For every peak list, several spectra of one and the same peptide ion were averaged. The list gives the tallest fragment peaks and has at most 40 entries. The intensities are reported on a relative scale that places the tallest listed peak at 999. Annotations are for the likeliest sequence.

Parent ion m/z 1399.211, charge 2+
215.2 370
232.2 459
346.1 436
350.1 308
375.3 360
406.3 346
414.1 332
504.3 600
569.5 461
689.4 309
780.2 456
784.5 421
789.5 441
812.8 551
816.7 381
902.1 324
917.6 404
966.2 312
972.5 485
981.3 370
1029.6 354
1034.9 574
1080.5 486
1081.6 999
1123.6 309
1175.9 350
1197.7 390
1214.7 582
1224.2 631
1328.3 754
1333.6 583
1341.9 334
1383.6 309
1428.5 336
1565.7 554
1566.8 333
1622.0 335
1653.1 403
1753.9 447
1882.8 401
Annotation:
232.2,y2
789.5,y8
917.6,y9
1080.5,y10
1565.7,y14
1653.1,y15
1753.9,y16
1882.8,y17
414.1,b4
689.4,b6
784.5,b7-H2O
1214.7,b11-H2O
1566.8,y14 M+1
Putative IDs:
  STQPFQLLETSPQFIYQAQSGLTGR (fairly high, 90%)
Chemical formula: C125H193N33O40; Protein: Membrane protein insertase YidC (yidC, P25714)

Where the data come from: The sample is from Escherichia coli. Fragment ions were generated by HCD. Expect fragment mass errors of up to 0.5 m/z.